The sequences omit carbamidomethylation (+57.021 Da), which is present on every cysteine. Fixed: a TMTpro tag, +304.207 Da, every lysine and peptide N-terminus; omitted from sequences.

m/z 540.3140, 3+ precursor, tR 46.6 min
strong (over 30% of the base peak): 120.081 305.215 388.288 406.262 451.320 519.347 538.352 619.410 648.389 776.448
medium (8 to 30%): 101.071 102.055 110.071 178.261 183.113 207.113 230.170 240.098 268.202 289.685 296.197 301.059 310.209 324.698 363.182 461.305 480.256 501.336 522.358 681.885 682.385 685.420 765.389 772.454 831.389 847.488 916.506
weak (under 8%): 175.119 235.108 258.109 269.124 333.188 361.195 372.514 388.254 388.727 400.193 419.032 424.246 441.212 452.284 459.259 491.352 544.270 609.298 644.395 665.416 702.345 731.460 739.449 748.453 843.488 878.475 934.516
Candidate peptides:
- TIEQASFSK - near certain
Elemental formula: C60[13C]14H121N13[15N]4O22
Theoretical neutral mass: 1617.9223 Da
Precursor error: -1.3 ppm
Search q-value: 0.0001
Residues the ladder does not order: none
Assignments:
y2 538.352
b2 519.347
b3 648.389
y1 451.320
imm F 120.081
b4 776.448
b1 406.262
cleaved tag 305.215
y3 685.420
y4 772.454
b6-H2O 916.506
internal SF-CO 207.113
imm E 102.055
b5 847.488
imm Q 101.071
internal EQ-H2O 240.098
b2-H2O 501.336
internal EQ 258.109
b6 934.516
y5 843.488
internal SF 235.108
a2 491.352
a4 748.453

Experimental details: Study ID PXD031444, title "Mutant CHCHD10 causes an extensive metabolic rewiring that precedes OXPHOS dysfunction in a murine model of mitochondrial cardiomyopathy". The analysed material came from Mus musculus. Heart tissue was minced, homogenized and lysed in 9 M urea, 50 mM Tris pH 8 with phosphatase and protease inhibitors. LC-MS/MS was run on an Orbitrap Fusion Lumos. Conditions of this sample: material: heart. Protein cleavage by trypsin. Recorded with HCD fragmentation (instrument: Orbitrap Fusion Lumos).